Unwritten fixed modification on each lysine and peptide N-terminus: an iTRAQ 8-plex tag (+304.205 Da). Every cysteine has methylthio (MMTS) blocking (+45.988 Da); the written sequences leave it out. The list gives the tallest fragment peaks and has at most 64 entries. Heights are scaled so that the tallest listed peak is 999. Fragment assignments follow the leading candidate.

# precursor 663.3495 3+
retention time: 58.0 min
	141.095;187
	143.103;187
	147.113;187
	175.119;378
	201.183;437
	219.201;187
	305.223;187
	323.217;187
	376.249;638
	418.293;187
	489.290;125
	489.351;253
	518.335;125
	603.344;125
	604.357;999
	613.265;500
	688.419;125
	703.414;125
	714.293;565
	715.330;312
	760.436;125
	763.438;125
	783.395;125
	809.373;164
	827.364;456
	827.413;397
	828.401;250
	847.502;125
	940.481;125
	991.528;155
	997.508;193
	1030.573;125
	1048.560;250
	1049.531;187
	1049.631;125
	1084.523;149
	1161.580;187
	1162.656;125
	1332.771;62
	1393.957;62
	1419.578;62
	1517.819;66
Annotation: 175.119 (y1); 613.265 (y5); 714.293 (y6); 940.481 (y8); 997.508 (y9); 1084.523 (y10); 376.249 (b1); 604.357 (b3); 760.436 (b5); 991.528 (b8); 1048.560 (b9); 809.373 (y7-18)
Putative IDs:
1. ALDVGSGSGILTACFAR, probability 99%
Modified residues: only the fixed ones
Molecular formula: C78[13C]7H142N23[15N]O26S2
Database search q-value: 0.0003
Organism: Homo sapiens

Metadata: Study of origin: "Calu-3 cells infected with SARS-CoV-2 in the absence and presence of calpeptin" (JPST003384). Sample origin: Homo sapiens. The sample: strain: Calu-3; material: cells. Digestion was done with trypsin. The data come from TripleTOF 5600.